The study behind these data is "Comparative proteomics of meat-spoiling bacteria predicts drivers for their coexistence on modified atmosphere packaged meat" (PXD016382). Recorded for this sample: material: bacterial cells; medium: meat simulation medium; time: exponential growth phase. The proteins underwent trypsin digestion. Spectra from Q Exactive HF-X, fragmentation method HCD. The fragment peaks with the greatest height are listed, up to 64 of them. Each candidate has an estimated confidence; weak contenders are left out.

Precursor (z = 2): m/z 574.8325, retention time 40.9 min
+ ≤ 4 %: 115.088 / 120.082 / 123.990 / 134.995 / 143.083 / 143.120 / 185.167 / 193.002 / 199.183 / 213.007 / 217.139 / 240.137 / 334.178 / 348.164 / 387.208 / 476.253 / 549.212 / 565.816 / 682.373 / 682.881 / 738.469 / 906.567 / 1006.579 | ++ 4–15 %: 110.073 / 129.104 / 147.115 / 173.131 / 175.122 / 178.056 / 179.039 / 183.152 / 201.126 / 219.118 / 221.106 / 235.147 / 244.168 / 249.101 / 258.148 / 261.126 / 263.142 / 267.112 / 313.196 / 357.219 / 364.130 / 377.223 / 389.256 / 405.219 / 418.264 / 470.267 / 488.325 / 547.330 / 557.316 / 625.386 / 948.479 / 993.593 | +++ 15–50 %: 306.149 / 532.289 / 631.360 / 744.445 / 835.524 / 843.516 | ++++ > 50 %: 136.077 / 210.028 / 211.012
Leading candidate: AAYVIVNAATR, 99%
Modified residues: none
Elemental formula: C51H85N15O15
Theoretical neutral mass: 1147.6350 Da
Precursor error: +13.5 ppm
Share of listed intensity explained: 34%
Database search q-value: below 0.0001
Protein's organism: Leuconostoc gelidum
Neutral mass: 1147.650 Da
Labelled peaks: 115.09 (a2); 136.08 (immonium Y); 143.08 (b2); 175.12 (y1); 306.15 (b3); 334.18 (AYV internal); 377.22 (a4); 387.21 (b4-H2O); 405.22 (b4); 532.29 (y5); 631.36 (y6); 744.45 (y7); 843.52 (y8); 1006.58 (y9)
Another precursor seems to contribute: EHDANYSAPLHVTLR [z=3] - 267.11 (b2); 389.26 (y3); 488.33 (y4); 625.39 (y5); 738.47 (y6); 835.52 (y7); 906.57 (y8); 993.59 (y9)